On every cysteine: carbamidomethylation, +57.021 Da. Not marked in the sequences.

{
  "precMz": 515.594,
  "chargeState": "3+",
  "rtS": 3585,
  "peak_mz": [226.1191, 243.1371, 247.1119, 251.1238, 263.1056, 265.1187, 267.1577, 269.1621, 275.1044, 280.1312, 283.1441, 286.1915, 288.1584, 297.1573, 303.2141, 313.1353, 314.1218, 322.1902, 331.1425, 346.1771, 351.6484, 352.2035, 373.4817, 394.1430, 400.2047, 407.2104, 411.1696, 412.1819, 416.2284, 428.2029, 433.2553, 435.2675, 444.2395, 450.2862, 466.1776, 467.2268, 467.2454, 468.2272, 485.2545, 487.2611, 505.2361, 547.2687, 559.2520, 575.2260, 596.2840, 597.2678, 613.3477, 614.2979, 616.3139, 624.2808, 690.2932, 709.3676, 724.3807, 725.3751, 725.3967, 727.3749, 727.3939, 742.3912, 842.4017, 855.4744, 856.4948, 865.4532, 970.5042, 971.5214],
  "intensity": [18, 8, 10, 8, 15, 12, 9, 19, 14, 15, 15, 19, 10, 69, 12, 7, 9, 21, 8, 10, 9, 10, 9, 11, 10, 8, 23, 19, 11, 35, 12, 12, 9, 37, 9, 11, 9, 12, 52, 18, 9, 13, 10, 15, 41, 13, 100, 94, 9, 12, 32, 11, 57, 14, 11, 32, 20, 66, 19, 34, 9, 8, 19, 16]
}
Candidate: PQAMFDIEYFRK
Confidence: confident
Chemical formula: C72H105N17O19S | Monoisotopic mass: 1543.7493 Da | Intensity explained: 48% | Bonds covered: 8 of 11 | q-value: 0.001 | Taxon: Homo sapiens | Neutral mass: 1543.760 Da | Peptide ends: one end was not made by the enzyme
Explained peaks:
* 303.2141 = y2
* 450.2862 = y3
* 613.3477 = y4
* 742.3912 = y5
* 855.4744 = y6
* 970.5042 = y7
* 226.1191 = b2
* 297.1573 = b3
* 690.2932 = b6
* 286.1915 = y2-NH3
* 433.2553 = y3-NH3
* 724.3807 = y5-H2O
* 280.1312 = b3-NH3
* 411.1696 = b4-NH3
* 269.1621 = a3
* 243.1371 = int(IE)
* 263.1056 = int(FD)
* 331.1425 = int(QAM)
* 394.1430 = int(MFD)
* 467.2454 = int(YFR)
* 596.2840 = int(EYFR)

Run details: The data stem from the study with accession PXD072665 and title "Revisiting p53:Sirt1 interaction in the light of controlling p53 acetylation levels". Origin (species): Homo sapiens. The sample: material: recombinant Sirt1; treatment: DSBU cross-linking; extract: AspN and trypsin digest. Peptides were generated by digestion with trypsin.